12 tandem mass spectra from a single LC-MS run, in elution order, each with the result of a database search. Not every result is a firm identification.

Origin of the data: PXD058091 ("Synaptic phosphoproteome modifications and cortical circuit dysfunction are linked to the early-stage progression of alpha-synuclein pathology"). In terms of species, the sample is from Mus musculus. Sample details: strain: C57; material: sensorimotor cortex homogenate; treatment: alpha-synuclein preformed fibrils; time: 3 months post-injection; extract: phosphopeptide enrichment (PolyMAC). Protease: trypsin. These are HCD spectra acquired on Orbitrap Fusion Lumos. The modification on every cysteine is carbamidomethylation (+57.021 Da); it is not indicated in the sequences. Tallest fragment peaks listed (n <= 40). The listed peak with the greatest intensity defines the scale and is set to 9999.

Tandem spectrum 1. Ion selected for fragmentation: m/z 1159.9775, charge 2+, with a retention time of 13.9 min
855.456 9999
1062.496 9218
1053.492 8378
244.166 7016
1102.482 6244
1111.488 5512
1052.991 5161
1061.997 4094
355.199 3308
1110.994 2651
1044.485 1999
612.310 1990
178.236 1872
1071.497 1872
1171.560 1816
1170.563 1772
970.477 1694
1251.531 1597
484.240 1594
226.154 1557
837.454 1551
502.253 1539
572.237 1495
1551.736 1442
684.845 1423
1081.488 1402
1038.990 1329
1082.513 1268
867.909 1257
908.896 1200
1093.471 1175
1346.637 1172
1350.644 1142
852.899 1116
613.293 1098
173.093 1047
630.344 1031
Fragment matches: 244.166 y2 +PK, 502.253 y4 +EE, 630.344 y5 +K, 855.456 y8 +GPA, 970.477 y9 +D, 1170.563 y11 +AE, 173.093 b2 +AT, 226.154 y2-H2O, 355.199 y3-H2O, 484.240 y4-H2O, 837.454 y8-H2O, 1082.513 y10-NH3, 572.237 b6-H3PO4, 1110.994 parent-H3PO4++, 1111.488 parent-H3PO4++ isotope, 1171.560 y11 isotope
Putative peptide: ATTDNS(ph)PS(ph)SKAEDGPAKEEPK
Probability: 0.20
Runners-up: ATTDNS(ph)PSS(ph)KAEDGPAKEEPK (prob. 0.20); ATT(ph)DNSPS(ph)SKAEDGPAKEEPK (prob. 0.20); ATTDNSPS(ph)S(ph)KAEDGPAKEEPK (prob. 0.10)

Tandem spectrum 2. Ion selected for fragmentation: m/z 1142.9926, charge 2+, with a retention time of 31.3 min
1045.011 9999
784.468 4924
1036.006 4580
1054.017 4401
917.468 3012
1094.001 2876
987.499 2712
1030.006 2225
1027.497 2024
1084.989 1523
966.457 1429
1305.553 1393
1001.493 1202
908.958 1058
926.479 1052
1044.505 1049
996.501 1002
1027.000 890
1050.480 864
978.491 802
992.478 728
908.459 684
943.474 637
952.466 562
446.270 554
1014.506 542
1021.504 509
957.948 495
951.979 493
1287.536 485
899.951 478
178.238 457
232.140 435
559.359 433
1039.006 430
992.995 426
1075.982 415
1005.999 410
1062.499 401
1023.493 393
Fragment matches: 232.140 y2 +GR, 446.270 y4 +TL, 559.359 y5 +L, 784.468 y8 +PGA, 966.457 y19++, 917.468 y19-H3PO4++, 957.948 y19-NH3++, 1094.001 parent-H3PO4++
Putative peptide: DAS(ph)PGRGSHSQSSS(ph)PGALTLGR
Probability: 0.45

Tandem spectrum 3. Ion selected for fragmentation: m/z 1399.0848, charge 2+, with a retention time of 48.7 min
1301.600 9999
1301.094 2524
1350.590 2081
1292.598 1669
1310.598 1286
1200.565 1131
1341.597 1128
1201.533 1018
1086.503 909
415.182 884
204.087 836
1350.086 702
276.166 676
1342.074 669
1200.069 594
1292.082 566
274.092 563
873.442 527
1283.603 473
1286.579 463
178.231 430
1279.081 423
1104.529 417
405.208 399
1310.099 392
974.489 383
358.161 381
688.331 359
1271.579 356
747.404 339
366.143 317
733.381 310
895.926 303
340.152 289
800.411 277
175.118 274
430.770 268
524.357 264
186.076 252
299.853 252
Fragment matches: 175.118 y1 +R, 276.166 y2 +T, 405.208 y3 +E, 747.404 y7, 688.331 b6, 1086.503 b10, 1201.533 b11 +D, 873.442 y9-H3PO4, 974.489 y10-H3PO4, 1350.086 parent-H3PO4++, 1350.590 parent-H3PO4++ isotope
Putative peptide: SDISERPSVDDVES(ph)ETGS(ph)TGALETR
Probability: 0.70
Runners-up: SDISERPSVDDVES(ph)ET(ph)GSTGALETR (prob. 0.10); SDISERPSVDDVES(ph)ETGST(ph)GALETR (prob. 0.05)

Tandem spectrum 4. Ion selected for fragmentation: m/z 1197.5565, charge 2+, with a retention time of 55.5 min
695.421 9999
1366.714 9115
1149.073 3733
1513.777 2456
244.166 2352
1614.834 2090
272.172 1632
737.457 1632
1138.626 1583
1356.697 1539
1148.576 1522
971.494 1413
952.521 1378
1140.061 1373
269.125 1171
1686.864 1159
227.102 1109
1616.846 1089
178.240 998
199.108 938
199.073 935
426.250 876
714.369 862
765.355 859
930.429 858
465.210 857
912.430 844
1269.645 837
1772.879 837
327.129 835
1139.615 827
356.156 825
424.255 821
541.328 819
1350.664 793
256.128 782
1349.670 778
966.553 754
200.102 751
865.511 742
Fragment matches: 272.172 y2 +PR, 695.421 y6, 952.521 y8 +QE, 1138.626 y10 +SV, 1269.645 y11 +M, 1366.714 y12 +P, 1513.777 y13 +F, 1614.834 y14 +T, 1772.879 y16 +SA, 200.102 b2 +AQ, 1349.670 y12-NH3, 269.125 b3-H2O, 356.156 b4-H3PO4, 930.429 b10-H3PO4, 1148.576 parent-H3PO4++, 199.108 int PT, 227.102 int EP, 256.128 int PAS, 424.255 int PPTK, 1149.073 parent-H3PO4++ isotope, 1350.664 y12-NH3 isotope
Putative peptide: AQSS(ph)PASATFPMSVQEPPTKPR
Probability: 0.60
Runners-up: AQS(ph)SPASATFPMSVQEPPTKPR (prob. 0.25)

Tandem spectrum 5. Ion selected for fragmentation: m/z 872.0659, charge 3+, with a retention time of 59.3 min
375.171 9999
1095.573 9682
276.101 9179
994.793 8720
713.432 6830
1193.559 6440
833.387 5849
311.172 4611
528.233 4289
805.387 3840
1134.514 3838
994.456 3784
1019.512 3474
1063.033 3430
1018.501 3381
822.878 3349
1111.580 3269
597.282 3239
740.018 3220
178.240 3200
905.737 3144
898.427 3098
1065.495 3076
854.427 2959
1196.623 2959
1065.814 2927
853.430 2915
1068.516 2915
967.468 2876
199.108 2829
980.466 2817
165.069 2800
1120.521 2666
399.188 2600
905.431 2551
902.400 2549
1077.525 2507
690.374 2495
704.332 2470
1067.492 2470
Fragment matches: 713.432 y6, 967.468 y8 +SS(ph), 1193.559 y10 +PE, 597.282 y10++, 1120.521 y20++, 276.101 b2 +M(ox)Q, 375.171 b3 +V, 902.400 b8, 1095.573 y10-H3PO4, 1196.623 y11-H3PO4, 311.172 b3-CH4SO, 399.188 int PTAE, 528.233 int PTAEE
Putative peptide: M(ox)QVPTAEEMSSLTPESS(ph)PELAKR
Probability: 0.75
Runners-up: M(ox)QVPTAEEMSSLTPES(ph)SPELAKR (prob. 0.10)

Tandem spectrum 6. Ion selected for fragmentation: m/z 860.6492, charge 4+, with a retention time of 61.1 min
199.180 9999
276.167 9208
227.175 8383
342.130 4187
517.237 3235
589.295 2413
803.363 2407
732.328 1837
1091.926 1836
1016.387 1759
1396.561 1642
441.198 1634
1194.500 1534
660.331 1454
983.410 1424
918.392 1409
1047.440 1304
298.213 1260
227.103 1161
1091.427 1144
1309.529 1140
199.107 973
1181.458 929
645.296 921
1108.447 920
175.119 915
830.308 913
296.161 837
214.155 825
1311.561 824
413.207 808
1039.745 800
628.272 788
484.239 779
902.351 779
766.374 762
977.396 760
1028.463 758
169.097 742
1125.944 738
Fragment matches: 175.119 y1 +R, 276.167 y2 +T, 589.295 y5 +PSE, 660.331 y6 +A, 296.161 b3-NH3, 214.155 a2
Putative peptide: QLAALTLEDEEEVKKEADPGETSS(ph)EAPSETR
Probability: 0.25
Runners-up: QLAALTLEDEEEVKKEADPGETS(ph)SEAPSETR (prob. 0.15); QLAALT(ph)LEDEEEVKKEADPGETSSEAPSETR (prob. 0.10); QLAALTLEDEEEVKKEADPGET(ph)SSEAPSETR (prob. 0.10)

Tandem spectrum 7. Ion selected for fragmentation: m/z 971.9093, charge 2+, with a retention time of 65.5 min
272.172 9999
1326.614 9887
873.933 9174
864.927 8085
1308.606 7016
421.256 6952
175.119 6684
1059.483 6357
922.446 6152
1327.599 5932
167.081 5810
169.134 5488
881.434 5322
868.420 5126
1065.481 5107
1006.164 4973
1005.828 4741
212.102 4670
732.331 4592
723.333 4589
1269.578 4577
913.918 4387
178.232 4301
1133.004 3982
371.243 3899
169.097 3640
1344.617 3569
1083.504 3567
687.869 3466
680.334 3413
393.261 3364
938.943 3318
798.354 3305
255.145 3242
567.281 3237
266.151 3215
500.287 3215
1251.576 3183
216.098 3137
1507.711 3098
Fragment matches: 175.119 y1 +R, 272.172 y2 +P, 371.243 y3 +V, 500.287 y4 +E, 421.256 b4, 255.145 y2-NH3, 393.261 a4
Putative peptide: GLLHGWS(ph)QS(ph)STEEVPR
Probability: 0.25
Runners-up: GLLHGWS(ph)QSS(ph)TEEVPR (prob. 0.20); GLLHGWSQS(ph)S(ph)TEEVPR (prob. 0.20); GLLHGWS(ph)QSST(ph)EEVPR (prob. 0.10)

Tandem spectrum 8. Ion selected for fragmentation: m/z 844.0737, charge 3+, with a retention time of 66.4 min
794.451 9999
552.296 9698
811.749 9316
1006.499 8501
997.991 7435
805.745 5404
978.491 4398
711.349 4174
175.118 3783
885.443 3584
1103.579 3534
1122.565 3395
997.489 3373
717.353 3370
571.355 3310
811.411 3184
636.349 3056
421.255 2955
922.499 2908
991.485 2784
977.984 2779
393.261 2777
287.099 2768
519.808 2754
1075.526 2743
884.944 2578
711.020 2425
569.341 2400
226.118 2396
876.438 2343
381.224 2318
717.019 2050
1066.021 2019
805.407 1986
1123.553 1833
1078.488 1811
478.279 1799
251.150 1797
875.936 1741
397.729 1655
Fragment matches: 175.118 y1 +R, 571.355 y5, 519.808 y9++, 421.255 b4, 478.279 b5 +G, 884.944 y16-H3PO4++, 977.984 y17-H3PO4++, 1006.499 y18-H3PO4++, 393.261 a4, 811.411 parent-H3PO4+++, 885.443 y16-H3PO4++ isotope, 978.491 y17-H3PO4++ isotope
Putative peptide: GLLHGWSQS(ph)STEEVPRDVVPTR
Probability: 0.25
Runners-up: GLLHGWS(ph)QSSTEEVPRDVVPTR (prob. 0.25); GLLHGWSQSS(ph)TEEVPRDVVPTR (prob. 0.20); GLLHGWSQSST(ph)EEVPRDVVPTR (prob. 0.15)

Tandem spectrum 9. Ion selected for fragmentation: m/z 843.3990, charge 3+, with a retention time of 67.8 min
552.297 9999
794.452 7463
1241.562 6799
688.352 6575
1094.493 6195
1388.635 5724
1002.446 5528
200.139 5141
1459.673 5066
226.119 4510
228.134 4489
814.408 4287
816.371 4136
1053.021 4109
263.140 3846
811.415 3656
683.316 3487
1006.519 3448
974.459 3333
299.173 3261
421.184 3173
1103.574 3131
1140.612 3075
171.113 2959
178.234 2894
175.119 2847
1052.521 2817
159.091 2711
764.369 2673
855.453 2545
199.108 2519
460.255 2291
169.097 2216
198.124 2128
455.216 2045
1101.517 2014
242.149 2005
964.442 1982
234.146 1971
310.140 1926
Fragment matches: 234.146 y2 +SK, 688.352 y6, 1140.612 y10, 1101.517 y19++, 199.108 b2 +TP, 964.442 y17-NH3++, 1052.521 y19-H3PO4++, 310.140 b3-NH3, 171.113 a2, 299.173 a3, 1053.021 y19-H3PO4++ isotope
Putative peptide: TPQPCSRPAS(ph)PEPELLPELDSK
Probability: 0.45
Runners-up: TPQPCS(ph)RPASPEPELLPELDSK (prob. 0.15)

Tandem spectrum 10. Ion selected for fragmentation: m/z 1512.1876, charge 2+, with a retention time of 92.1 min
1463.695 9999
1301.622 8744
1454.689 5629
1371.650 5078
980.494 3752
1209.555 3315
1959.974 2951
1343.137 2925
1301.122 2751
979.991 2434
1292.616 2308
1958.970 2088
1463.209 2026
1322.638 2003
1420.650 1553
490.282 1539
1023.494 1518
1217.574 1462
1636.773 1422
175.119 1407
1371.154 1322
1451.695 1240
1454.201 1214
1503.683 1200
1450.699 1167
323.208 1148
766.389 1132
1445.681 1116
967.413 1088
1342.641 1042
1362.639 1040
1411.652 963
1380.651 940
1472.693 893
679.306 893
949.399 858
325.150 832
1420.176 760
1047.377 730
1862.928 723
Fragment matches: 175.119 y1 +R, 490.282 y4 +ALM, 766.389 y6 +FE, 1023.494 y8 +QE, 1209.555 y10 +GE, 1322.638 y11 +I, 1450.699 y12 +Q, 1636.773 y13 +W, 1958.970 y16 +PPK, 979.991 y16++, 1301.122 y24++, 1292.616 y24-NH3++, 1342.641 y25-H3PO4++, 1371.154 y26-H3PO4++, 325.150 b4-H3PO4, 679.306 b8-H3PO4, 967.413 b12-H3PO4, 1047.377 b12-H2O, 323.208 int PPK, 980.494 y16++ isotope, 1343.137 y25-H3PO4++ isotope, 1451.695 y12 isotope, 1959.974 y16 isotope
Putative peptide: SPGT(ph)PAGEGSGSPPKWQIGEQEFEALMR
Probability: 0.65
Runners-up: S(ph)PGTPAGEGSGSPPKWQIGEQEFEALMR (prob. 0.15); SPGTPAGEGSGS(ph)PPKWQIGEQEFEALMR (prob. 0.05)

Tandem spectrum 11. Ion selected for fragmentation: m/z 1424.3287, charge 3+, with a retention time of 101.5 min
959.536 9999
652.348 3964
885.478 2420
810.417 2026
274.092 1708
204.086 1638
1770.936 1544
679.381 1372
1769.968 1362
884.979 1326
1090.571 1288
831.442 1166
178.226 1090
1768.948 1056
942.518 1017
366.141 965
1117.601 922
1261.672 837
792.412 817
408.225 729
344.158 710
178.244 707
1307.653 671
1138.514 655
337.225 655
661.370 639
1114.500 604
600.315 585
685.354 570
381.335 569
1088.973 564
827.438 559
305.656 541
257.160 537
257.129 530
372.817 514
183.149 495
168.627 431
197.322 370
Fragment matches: 408.225 y3 +FNK, 652.348 y5 +PF, 959.536 y8 +PPL, 1090.571 y9 +M, 1768.948 y17, 884.979 y17++, 344.158 b3 +SQQ, 600.315 b5 +QK, 942.518 y8-NH3, 1138.514 b10-NH3, 257.160 int QK, 885.478 y17++ isotope
Putative peptide: SQQQKPEEEAVS(ph)SSQS(ph)PTATEIPGPLGSGLMPPLPFFNK
Probability: 0.15
Runners-up: SQQQKPEEEAVSS(ph)SQS(ph)PTATEIPGPLGSGLMPPLPFFNK (prob. 0.10); SQQQKPEEEAVSSS(ph)QS(ph)PTATEIPGPLGSGLMPPLPFFNK (prob. 0.10); SQQQKPEEEAVSSSQS(ph)PTAT(ph)EIPGPLGSGLMPPLPFFNK (prob. 0.05)

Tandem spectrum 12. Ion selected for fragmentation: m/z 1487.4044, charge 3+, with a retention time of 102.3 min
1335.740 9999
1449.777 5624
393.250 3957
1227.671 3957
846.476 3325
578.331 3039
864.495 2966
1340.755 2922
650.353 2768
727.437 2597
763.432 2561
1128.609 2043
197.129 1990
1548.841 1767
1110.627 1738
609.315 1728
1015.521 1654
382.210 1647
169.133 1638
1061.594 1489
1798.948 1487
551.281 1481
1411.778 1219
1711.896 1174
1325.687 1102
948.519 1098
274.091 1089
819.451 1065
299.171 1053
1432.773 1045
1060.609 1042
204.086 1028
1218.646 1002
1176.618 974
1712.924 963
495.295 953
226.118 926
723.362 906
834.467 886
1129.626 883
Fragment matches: 727.437 y7, 864.495 y8 +H, 1110.627 y10 +FV, 1335.740 y12 +PQ, 1449.777 y13 +N, 1548.841 y14 +V, 1711.896 y15 +Y, 1798.948 y16 +S, 382.210 b4, 495.295 b5 +L, 846.476 y8-H2O, 1432.773 y13-NH3, 578.331 b6-H3PO4, 1015.521 b10-H3PO4, 1128.609 b11-H3PO4, 1227.671 b12-H3PO4, 1340.755 b13-H3PO4, 1411.778 b14-H3PO4, 169.133 int PV-CO, 197.129 int PV, 226.118 int QP, 299.171 int IAN, 551.281 int PPDQL, 609.315 int PQFVH, 650.353 int PPDQLV
Putative peptide: GQPVLT(ph)PPDQLVIANIDQSDFEGFSYVNPQFVHPILQSAV
Probability: 0.90
Calculated monoisotopic mass: 4459.1777 Da
Precursor error: +3.1 ppm